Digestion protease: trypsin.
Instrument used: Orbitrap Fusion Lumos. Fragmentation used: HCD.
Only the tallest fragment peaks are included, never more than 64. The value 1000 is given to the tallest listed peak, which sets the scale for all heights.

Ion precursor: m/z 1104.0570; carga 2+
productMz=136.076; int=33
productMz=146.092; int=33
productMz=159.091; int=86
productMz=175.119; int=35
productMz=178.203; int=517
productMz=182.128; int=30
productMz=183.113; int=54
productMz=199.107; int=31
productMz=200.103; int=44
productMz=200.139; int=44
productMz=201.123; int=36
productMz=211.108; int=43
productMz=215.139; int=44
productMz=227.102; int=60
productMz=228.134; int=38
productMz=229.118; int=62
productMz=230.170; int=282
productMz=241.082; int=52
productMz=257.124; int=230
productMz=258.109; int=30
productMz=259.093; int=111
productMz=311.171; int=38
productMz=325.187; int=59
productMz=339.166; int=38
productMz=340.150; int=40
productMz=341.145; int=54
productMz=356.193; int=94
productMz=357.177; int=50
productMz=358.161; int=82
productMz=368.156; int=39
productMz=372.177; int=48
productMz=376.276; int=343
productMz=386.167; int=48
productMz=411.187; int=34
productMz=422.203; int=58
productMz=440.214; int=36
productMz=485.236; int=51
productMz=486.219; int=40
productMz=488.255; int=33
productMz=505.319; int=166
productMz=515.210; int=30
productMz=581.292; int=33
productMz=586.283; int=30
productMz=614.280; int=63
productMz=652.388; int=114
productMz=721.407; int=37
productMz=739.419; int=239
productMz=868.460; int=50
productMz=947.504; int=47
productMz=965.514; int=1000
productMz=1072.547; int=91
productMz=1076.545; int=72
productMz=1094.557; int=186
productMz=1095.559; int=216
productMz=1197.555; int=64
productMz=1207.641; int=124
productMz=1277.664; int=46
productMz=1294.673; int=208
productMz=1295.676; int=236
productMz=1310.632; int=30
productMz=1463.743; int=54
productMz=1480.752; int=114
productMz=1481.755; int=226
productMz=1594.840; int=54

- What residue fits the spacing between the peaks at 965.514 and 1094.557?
  The observed gap, 129.043, agrees with the residue mass of glutamate (E), 129.043.

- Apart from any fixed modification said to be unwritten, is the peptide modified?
  Yes. Reportable: a TMT 6/10/11-plex tag on K17.

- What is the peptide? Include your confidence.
  GAQVEEIWSLEPESFEK[TMT6plex]
Confidence in the match: firm
Competing matches: none

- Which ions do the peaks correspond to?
  y6: 965.514
y1: 376.276
whole tag: 230.170
y4: 739.419
y9 M+1: 1295.676
b3: 257.124
y7 M+1: 1095.559
y9: 1294.673
y7: 1094.557
y2: 505.319
y8: 1207.641
y10: 1480.752
y3: 652.388
internal EE: 259.093
b4: 356.193
W immonium: 159.091
internal VEE: 358.161
y7-H2O: 1076.545
b6: 614.280
internal VE: 229.118
internal EP: 227.102
internal SL-H2O: 183.113
internal EE-H2O: 241.082
b5: 485.236
internal QVE: 357.177
y5: 868.460
internal EEI: 372.177
y6-H2O: 947.504
internal AQ: 200.103
internal QV-CO: 200.139
internal VE-H2O: 211.108
internal VEE-H2O: 340.150
internal QVEE: 486.219
internal QV: 228.134
b4-NH3: 339.166
y4-H2O: 721.407
internal SL: 201.123
internal EP-CO: 199.107
a6: 586.283

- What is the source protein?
  Ubiquitin carboxyl-terminal hydrolase isozyme L5 (Uchl5, Q9WUP7), residues 29 to 45.

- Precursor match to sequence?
  theoretical_mz=1104.0571; error=-0.1 ppm.